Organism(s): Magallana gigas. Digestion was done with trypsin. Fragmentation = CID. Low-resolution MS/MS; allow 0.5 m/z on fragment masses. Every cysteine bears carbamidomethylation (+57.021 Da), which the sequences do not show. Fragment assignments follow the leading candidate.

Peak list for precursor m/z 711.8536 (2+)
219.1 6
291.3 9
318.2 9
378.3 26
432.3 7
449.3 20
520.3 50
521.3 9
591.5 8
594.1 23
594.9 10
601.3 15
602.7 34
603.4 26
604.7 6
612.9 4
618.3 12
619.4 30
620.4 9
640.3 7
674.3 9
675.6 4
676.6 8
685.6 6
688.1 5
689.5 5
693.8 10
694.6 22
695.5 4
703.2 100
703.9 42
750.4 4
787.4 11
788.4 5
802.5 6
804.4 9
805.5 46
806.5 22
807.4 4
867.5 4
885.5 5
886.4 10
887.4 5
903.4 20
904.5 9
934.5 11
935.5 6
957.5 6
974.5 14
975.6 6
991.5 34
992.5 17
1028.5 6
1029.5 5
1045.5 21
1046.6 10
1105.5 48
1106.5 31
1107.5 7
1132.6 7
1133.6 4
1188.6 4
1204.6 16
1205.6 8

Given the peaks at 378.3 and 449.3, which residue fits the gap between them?
A difference of 71.0 is observed; it matches alanine (A), residue mass 71.0.

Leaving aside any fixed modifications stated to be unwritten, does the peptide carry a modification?
No reportable modification.

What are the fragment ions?
219.1 (b2); 291.3 (y3); 318.2 (b3); 378.3 (y4); 449.3 (y5); 520.3 (y6); 521.3 (y6 isotope); 601.3 (b6-NH3); 602.7 (y12 2+); 618.3 (b6); 619.4 (y7); 620.4 (y7 isotope); 676.6 (y13 2+); 703.2 (p-H2O 2+); 787.4 (y8-H2O or b7-NH3); 804.4 (b7); 805.5 (y8); 806.5 (y8 isotope); 885.5 (b8-H2O); 886.4 (b8-NH3); 887.4 (b8-NH3 isotope); 903.4 (b8); 904.5 (b8 isotope); 934.5 (y9); 935.5 (y9 isotope); 957.5 (b9-NH3); 974.5 (b9); 975.6 (b9 isotope); 991.5 (y10); 992.5 (y10 isotope); 1028.5 (b10-NH3); 1029.5 (b10-NH3 isotope); 1045.5 (b10); 1046.6 (b10 isotope); 1105.5 (y11); 1106.5 (y11 isotope); 1132.6 (b11); 1133.6 (b11 isotope); 1204.6 (y12); 1205.6 (y12 isotope)

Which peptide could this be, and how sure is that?
AFVNGEWVAASSGK (very strong)

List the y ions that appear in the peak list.
y3, y4, y5, y6, y7, y8, y9, y10, y11, y12 and y13.

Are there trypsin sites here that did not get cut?
Missed sites: 0.

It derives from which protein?
Succinate-semialdehyde dehydrogenase, mitochondrial (CGI_10008392, K1PV02), residues 47 to 60 (other genes whose proteins hold it: 3).

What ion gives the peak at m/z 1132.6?
m/z 1132.6 is assigned as b11, that is, the first 11 residues (AFVNGEWVAAS), charge 1+.